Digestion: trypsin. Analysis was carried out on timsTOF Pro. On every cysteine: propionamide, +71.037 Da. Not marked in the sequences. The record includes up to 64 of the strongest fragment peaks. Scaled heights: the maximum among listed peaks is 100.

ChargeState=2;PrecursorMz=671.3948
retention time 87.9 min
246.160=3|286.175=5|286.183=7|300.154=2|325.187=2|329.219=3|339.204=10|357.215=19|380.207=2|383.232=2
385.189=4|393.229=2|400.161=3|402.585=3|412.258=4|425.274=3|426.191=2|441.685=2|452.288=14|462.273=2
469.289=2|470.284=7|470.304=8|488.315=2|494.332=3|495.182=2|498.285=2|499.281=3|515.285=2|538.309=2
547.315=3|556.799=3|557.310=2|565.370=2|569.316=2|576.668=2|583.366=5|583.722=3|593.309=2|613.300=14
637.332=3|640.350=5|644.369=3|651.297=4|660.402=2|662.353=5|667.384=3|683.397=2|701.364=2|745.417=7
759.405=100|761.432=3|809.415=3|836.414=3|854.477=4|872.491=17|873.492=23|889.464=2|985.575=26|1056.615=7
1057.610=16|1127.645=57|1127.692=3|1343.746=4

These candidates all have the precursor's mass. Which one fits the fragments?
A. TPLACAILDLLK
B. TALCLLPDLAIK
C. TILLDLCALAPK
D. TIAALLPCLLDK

Final answer: D, TIAALLPCLLDK.

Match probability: 0.99
Interpreted peaks:
  488.315 y4
  662.353 y5
  759.405 y6
  380.207 y6++
  872.491 y7
  985.575 y8
  1056.615 y9
  1127.645 y10
  286.175 b3
  357.215 b4
  470.304 b5
  854.477 b8
  339.204 b4-H2O
  452.288 b5-H2O
  565.370 b6-H2O
  329.219 a4
  385.189 internal LPC
  613.300 internal PCLLD